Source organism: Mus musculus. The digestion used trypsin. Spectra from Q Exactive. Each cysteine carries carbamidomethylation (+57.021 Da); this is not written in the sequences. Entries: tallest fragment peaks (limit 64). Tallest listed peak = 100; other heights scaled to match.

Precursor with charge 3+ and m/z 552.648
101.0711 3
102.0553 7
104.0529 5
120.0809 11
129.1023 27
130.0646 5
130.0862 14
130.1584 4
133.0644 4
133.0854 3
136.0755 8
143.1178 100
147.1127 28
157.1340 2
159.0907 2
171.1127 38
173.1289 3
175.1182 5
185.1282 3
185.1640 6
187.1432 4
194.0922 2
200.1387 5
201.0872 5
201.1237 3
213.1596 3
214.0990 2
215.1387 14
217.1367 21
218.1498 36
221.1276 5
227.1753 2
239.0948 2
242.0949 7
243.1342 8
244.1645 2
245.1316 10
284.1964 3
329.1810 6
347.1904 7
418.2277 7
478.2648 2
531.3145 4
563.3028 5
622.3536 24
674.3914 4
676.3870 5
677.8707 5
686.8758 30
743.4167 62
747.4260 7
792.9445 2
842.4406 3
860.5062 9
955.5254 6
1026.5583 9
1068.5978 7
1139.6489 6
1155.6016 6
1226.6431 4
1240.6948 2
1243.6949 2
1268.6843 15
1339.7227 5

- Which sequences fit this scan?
  AVLESQVRELLAEAK
Assignment confidence: firm

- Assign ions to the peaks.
  147.1127: y1; 218.1498: y2; 347.1904: y3; 418.2277: y4; 531.3145: y5; 1243.6949: y11; 622.3536: y11²⁺; 686.8758: y12²⁺; 743.4167: y13²⁺; 792.9445: y14²⁺; 171.1127: b2; 284.1964: b3; 129.1023: y1-H2O; 130.0862: y1-NH3; 200.1387: y2-H2O; 201.1237: y2-NH3; 329.1810: y3-H2O; 1139.6489: y10-NH3; 677.8707: y12-H2O²⁺; 143.1178: a2; 157.1340: internal-LA-CO; 185.1282: internal-LA; 185.1640: internal-VL-CO; 201.0872: internal-AE; 213.1596: internal-VL; 215.1387: internal-LE-CO; 227.1753: internal-LL; 243.1342: internal-LE; 101.0711: imm Q; 102.0553: imm E

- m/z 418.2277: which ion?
  That peak, m/z 418.2277, is y4: the last 4 residues (AEAK), charge 1+.